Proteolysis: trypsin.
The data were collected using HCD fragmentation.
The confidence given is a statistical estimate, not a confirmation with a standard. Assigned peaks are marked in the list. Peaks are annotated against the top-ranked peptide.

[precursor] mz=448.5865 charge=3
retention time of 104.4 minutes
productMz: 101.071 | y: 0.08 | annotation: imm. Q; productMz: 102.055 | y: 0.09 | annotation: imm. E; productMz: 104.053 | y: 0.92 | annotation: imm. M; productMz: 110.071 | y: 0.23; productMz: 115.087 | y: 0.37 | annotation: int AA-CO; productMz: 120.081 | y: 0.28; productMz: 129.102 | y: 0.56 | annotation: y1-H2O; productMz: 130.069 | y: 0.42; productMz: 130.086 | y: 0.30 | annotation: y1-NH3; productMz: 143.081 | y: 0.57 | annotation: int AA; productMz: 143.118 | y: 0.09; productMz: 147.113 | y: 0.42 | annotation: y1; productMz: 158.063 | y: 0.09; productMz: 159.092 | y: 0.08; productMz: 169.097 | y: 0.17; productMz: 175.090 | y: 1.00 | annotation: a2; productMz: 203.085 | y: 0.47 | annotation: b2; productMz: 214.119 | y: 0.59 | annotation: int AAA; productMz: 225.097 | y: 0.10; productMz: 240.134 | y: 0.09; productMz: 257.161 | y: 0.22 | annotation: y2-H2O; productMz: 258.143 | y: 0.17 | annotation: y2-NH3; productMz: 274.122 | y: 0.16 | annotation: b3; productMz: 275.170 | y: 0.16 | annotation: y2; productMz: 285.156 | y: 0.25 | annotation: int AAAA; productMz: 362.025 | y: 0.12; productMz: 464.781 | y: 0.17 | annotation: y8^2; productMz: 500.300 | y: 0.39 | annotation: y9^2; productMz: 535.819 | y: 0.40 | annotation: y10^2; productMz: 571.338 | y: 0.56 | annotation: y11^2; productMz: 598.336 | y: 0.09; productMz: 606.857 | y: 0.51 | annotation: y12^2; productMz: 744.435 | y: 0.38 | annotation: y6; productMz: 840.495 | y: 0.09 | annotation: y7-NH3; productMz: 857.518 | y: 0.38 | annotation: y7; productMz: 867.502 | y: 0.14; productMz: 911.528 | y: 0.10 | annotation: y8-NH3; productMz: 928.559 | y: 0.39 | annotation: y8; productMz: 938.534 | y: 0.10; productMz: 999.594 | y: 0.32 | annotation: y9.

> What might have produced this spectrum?
* MAAAAALARLEQK (secure)

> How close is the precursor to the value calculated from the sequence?
Calculation gives m/z 448.5870, hence an error of -1.1 ppm.